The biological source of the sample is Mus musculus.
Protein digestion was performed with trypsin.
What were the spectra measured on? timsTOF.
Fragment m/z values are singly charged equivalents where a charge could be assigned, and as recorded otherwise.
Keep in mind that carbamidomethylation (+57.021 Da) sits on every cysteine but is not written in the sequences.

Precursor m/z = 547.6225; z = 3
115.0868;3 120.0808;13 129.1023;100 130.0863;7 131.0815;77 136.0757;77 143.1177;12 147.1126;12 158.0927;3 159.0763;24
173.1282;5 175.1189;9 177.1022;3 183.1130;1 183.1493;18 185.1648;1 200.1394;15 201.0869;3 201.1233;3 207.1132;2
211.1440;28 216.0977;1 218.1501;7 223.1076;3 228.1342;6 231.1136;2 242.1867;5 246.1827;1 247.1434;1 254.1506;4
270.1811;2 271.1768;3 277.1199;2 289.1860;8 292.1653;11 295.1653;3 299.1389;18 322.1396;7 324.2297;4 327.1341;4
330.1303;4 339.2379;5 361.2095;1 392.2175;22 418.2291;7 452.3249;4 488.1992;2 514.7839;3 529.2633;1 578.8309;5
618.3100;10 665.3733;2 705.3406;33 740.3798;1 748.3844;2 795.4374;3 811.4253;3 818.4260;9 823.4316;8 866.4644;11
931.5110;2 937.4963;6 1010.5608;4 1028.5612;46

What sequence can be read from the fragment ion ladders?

With a charge of 3+, the precursor at m/z 547.6225 amounts to 1639.846 Da as a neutral molecule.

y series, C-terminal residue first, counted from water plus a proton (19.018):
y1 147.1126: +128.0948 = K
y2 218.1501: +71.0375 = A
y3 289.1860: +71.0359 = A
y4 418.2291: +129.0431 = E
y6 618.3100: +200.0809 = possibly A + E (order not shown)
y7 705.3406: +87.0306 = S
y8 818.4260: +113.0854 = L/I
y9 931.5110: +113.0850 = L/I
y10 1028.5612: +97.0502 = P
Delta (MH+ - last y): 612.29 = a gap of unknown composition

b fragments, read from the N-terminus, starting with one proton (1.007):
b2 159.0763: +158.0690 = possibly A + S, or G + T (order not shown)
b3 322.1396: +163.0633 = Y
b? 823.4316: +501.2920 = a gap of unknown composition

Given the precursor mass, the b ion at 322.1396 and the y ion at 1028.5612 break bonds that are 291.16 apart: possibly K + Y (order not shown)

Sequence with mass gaps: <158.0690>Y<291.16>PLLS<200.0809>EAAK. Read L as L or I.

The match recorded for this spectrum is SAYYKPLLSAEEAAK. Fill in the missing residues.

158.0690: SA, 158.069 by calculation
291.16: YK, 291.158 by calculation
200.0809: AE, 200.080 by calculation
The peptide's calculated mass is 1639.846 Da.

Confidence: very high
Fragment matches:
m/z 129.10: y1-H2O
m/z 130.09: y1-NH3
m/z 131.08: a2
m/z 136.08: imm(Y)
m/z 147.11: y1
m/z 159.08: b2
m/z 183.15: int. PL-CO
m/z 200.14: y2-H2O
m/z 201.09: int. AE
m/z 201.12: y2-NH3
m/z 211.14: int. PL
m/z 218.15: y2
m/z 271.18: y3-H2O
m/z 289.19: y3
m/z 292.17: int. YK
m/z 299.14: int. YY-CO
m/z 322.14: b3
m/z 324.23: int. PLL
m/z 327.13: int. YY
m/z 330.13: int. AEE
m/z 339.24: int. KPL
m/z 418.23: y4
m/z 452.32: int. KPLL
m/z 514.78: y10++
m/z 529.26: y5-H2O
m/z 578.83: y11++
m/z 618.31: y6
m/z 705.34: y7
m/z 795.44: a7
m/z 818.43: y8
m/z 823.43: b7
m/z 931.51: y9
m/z 1028.56: y10